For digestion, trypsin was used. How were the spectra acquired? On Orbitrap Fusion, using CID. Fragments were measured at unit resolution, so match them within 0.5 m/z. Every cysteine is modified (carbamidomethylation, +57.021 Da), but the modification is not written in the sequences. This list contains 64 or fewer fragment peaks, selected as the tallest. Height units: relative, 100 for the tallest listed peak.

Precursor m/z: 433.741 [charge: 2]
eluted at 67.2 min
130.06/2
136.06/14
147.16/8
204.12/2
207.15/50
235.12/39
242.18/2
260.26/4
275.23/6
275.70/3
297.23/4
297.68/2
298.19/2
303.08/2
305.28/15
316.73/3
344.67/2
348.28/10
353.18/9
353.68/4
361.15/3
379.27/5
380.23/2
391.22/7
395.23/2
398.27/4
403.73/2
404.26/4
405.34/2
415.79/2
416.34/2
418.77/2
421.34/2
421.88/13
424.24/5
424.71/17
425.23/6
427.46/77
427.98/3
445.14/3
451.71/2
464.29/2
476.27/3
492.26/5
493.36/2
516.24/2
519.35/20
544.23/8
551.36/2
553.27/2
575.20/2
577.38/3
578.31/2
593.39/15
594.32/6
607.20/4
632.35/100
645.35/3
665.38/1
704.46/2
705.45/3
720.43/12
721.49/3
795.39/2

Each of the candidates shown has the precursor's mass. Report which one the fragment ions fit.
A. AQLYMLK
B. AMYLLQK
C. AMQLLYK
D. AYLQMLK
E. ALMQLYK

D
The b and y ion matches total 8 for A, 5 for B, 4 for C, 13 for D and 6 for E.

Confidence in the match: 0.99
Ion assignments: 136.06 (Y immonium), 147.16 (y1), 207.15 (a2), 235.12 (b2), 260.26 (y2), 316.73 (y5^2+), 348.28 (b3), 391.22 (y3), 398.27 (y6^2+), 424.71 (parent-18^2+), 476.27 (b4), 519.35 (y4), 632.35 (y5), 720.43 (b6), 721.49 (b6 isotope), 795.39 (y6)